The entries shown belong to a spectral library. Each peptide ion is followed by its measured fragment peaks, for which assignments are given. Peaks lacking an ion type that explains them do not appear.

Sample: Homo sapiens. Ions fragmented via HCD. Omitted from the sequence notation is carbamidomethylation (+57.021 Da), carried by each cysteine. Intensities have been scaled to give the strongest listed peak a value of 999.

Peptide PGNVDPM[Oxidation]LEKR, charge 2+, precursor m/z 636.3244
(127.086,25) <a2>,
(155.081,142) <b2>,
(172.071,54) <int. GN>,
(175.119,195) <y1>,
(186.123,48) <int. NV-CO>,
(214.118,26) <int. NV>,
(241.129,20) <a3>,
(269.124,490) <b3>,
(303.213,227) <y2>,
(329.144,47) <int. NVD>,
(340.198,302) <a4>,
(351.166,41) <b4-NH3>,
(368.193,193) <b4>,
(386.166,50) <int. GNVD>,
(395.218,97) <y6^2>,
(432.260,21) <y3>,
(452.732,26) <y7^2>,
(455.224,16) <a5>,
(465.207,15) <b5-H2O>,
(466.192,123) <b5-NH3>,
(483.220,678) <b5>,
(487.225,15) <int. PM[Oxidation]LE>,
(545.340,54) <y4>,
(555.797,44) <y10-CH4SO^2>,
(559.286,58) <y9^2>,
(587.796,53) <y10^2>,
(604.325,384) <precursor-CH4SO^2>,
(627.312,21) <precursor-H2O^2>,
(627.810,65) <precursor-NH3^2>,
(692.382,20) <y5>,
(725.429,980) <y6-CH4SO>,
(771.412,45) <y6-H2O>,
(772.406,21) <y6-NH3>,
(789.427,999) <y6>,
(840.455,226) <y7-CH4SO>,
(886.445,21) <y7-H2O>,
(904.456,300) <y7>,
(939.526,41) <y8-CH4SO>,
(969.436,26) <b9>,
(1003.525,88) <y8>,
(1033.528,20) <b10-CH4SO>,
(1110.585,64) <y10-CH4SO>,
(1117.562,22) <y9>,
(1157.555,19) <y10-NH3>,
(1174.588,107) <y10>
Confidence: 99%

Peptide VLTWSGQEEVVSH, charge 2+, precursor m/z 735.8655
(110.072,112) <immonium H>,
(156.076,403) <y1>,
(159.092,408) <immonium W>,
(185.165,813) <a2>,
(213.160,728) <b2>,
(215.138,51) <int. LT>,
(225.098,114) <y2-H2O>,
(243.109,505) <y2>,
(260.139,469) <int. TW-CO>,
(288.135,379) <int. TW>,
(296.197,88) <b3-H2O>,
(314.207,272) <b3>,
(342.176,351) <y3>,
(375.168,54) <int. TWS>,
(441.245,107) <y4>,
(482.278,79) <b4-H2O>,
(569.309,76) <b5-H2O>,
(570.286,209) <y5>,
(579.265,96) <y10^2>,
(620.783,72) <y11-H2O^2>,
(621.281,117) <y11-NH3^2>,
(699.328,121) <y6>,
(884.419,562) <y8>,
(954.416,81) <y9-NH3>,
(971.444,999) <y9>,
(1157.514,376) <y10>,
(1258.557,370) <y11>
Confidence: 99%

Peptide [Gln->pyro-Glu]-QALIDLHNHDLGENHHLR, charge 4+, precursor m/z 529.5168
(155.082,221) <a2>,
(175.119,729) <y1>,
(183.076,167) <b2>,
(201.123,522) <int. ID-CO>,
(213.134,231) <y3^2>,
(223.155,101) <int. LH-CO>,
(229.118,230) <int. ID>,
(251.150,237) <int. LH>,
(252.109,477) <int. HN>,
(253.093,125) <int. HD>,
(268.166,128) <a3>,
(281.664,286) <y4^2>,
(288.203,577) <y2>,
(296.160,211) <b3>,
(338.685,200) <y5^2>,
(366.177,314) <int. DLH>,
(367.136,143) <int. NHD>,
(423.199,192) <int. HDLG>,
(425.262,999) <y3>,
(431.717,366) <y7^2>,
(447.883,139) <y11^3>,
(479.255,106) <y8-H2O^2>,
(479.745,158) <y8-NH3^2>,
(480.217,185) <int. DLHN>,
(488.259,352) <y8^2>,
(493.571,644) <y12^3>,
(504.195,169) <int. HNHD>,
(531.266,199) <y13^3>,
(545.773,193) <y9^2>,
(562.319,344) <y4>,
(569.608,589) <y14^3>,
(607.302,207) <y15^3>,
(614.302,409) <y10^2>,
(662.811,243) <y11-NH3^2>,
(671.324,524) <y11^2>,
(676.363,362) <y5>,
(731.338,131) <y12-NH3^2>,
(739.853,224) <y12^2>,
(845.396,289) <y7-NH3>,
(853.908,165) <y14^2>,
(862.427,734) <y7>,
(975.511,300) <y8>,
(1090.538,297) <y9>
Confidence: 99%